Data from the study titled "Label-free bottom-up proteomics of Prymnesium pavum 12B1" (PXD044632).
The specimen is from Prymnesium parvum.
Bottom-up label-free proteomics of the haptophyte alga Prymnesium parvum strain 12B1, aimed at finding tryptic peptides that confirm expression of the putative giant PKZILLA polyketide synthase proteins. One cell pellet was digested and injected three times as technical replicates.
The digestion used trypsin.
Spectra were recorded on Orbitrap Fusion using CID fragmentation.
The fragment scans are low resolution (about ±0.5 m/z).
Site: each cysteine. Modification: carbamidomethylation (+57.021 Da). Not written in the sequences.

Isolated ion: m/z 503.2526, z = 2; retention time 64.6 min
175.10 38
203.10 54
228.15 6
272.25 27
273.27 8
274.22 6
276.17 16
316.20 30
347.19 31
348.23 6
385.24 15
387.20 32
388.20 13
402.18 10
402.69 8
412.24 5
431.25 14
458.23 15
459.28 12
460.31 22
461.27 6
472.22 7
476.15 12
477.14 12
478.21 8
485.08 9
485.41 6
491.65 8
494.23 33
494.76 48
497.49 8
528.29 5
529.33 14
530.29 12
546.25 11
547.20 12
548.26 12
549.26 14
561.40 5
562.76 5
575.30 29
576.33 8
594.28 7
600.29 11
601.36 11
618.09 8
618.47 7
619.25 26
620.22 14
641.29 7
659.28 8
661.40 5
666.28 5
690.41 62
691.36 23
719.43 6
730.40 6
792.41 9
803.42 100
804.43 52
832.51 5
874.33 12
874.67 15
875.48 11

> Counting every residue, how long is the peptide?
Its length is 9 residues.

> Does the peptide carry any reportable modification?
The answer is no.

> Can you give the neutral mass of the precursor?
Take the m/z, subtract 1.00728, multiply what remains by 2, and you get 1004.491 Da.

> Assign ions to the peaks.
276.17 y2 +TR, 347.19 y3 +A, 460.31 y4 +I, 575.30 y5 +D, 690.41 y6 +D, 803.42 y7 +L, 874.33 y8 +A, 203.10 b2 +MA, 316.20 b3 +L, 431.25 b4 +D, 546.25 b5 +D, 659.28 b6 +I, 730.40 b7 +A, 528.29 b5-H2O, 641.29 b6-H2O, 175.10 y1 or a2, 494.23 prec-H2O++, 461.27 y4 iso1, 576.33 y5 iso1, 691.36 y6 iso1, 804.43 y7 iso1

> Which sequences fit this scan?
MALDDIATR
Estimated probability: 99%

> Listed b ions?
b2, b3, b4, b5, b6 and b7.